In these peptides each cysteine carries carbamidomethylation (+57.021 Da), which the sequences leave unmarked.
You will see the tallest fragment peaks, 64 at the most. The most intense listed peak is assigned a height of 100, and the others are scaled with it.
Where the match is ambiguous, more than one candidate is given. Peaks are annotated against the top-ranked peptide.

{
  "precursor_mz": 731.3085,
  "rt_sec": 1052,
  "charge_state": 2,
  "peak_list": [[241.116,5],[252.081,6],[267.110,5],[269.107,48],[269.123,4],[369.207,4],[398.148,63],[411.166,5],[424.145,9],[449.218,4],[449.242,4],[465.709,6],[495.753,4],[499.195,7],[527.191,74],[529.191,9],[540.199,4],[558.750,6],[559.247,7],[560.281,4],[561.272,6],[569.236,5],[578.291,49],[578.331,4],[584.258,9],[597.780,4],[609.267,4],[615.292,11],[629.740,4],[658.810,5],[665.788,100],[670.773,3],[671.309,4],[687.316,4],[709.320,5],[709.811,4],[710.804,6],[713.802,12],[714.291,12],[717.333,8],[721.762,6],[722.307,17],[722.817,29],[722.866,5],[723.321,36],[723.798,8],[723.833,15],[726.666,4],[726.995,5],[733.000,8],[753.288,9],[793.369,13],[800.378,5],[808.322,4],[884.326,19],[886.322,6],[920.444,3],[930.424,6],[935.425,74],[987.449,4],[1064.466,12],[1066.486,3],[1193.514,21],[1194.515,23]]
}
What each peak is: y11 2+ (665.788); y8 (935.425); b4 (527.191); b3 (398.148); y5 (578.291); b2 (269.107); y10 iso1 (1194.515); y10 (1193.514); b7 (884.326); parent-H2O 2+ (722.307); y9 (1064.466); b6 (753.288); a4 (499.195); internal-PEMPN (569.236); internal-HE (267.110); b10 2+ (629.740)
Peptide call: MHEEPEMPNYGK - 0.99
PTMs: none
Formula: C62H92N16O21S2
Monoisotopic mass: 1460.6064 Da
Error: -2.7 ppm
Backbone bonds with an ion: 7 of 11
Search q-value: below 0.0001
Protein: Methionine aminopeptidase (map, A0ABY0M3M3)
Position in protein: 182-193
Observed mass: 1460.602 Da

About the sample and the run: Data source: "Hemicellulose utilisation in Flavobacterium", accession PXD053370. Sample: Flavobacterium sp. F52. Experimental condition: strain: DSM2064 (UW101); material: whole cells; medium: minimal A medium with xyloglucan. Proteins were cut into peptides with trypsin. The data come from Orbitrap Fusion.